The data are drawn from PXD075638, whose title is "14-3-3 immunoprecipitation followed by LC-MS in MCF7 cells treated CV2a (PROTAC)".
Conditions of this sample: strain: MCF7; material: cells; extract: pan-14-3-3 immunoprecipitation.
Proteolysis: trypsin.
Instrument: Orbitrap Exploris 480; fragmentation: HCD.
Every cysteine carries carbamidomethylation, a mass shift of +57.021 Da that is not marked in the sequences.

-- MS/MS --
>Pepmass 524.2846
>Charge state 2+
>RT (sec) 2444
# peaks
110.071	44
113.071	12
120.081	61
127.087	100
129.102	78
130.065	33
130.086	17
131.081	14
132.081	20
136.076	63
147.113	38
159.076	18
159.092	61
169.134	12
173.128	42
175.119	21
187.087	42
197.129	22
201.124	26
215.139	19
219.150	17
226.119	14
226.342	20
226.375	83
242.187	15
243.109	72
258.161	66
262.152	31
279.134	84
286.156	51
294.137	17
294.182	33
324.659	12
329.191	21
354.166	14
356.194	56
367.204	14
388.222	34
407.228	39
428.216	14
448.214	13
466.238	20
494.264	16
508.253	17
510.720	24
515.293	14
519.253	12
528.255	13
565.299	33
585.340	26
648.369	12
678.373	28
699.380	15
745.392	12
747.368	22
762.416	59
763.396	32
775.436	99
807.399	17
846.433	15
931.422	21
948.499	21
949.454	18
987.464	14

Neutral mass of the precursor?
1046.555 Da. Working: subtract the proton mass 1.00728 from the m/z, then multiply by 2.

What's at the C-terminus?
Y, that is, tyrosine.

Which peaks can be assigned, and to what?
y2+ = 279.134; y3+ = 407.228; y5+ = 648.369; y6+ = 762.416; y7+ = 948.499; b2+ = 286.156; b4+ = 528.255; y6-NH3+ = 745.392; y7-NH3++ = 466.238; a2+ = 258.161; NQI internal = 356.194; Imm-Y = 136.076; Imm-W = 159.092

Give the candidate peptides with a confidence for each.
VWNQIKPY
Confidence: very high
Close rivals: none in contention

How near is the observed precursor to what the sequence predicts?
The m/z should be 524.2847 in theory, so the error is -0.3 ppm.

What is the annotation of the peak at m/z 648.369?
The m/z 648.369 peak is y5+, meaning the last 5 residues (QIKPY), charge 1+.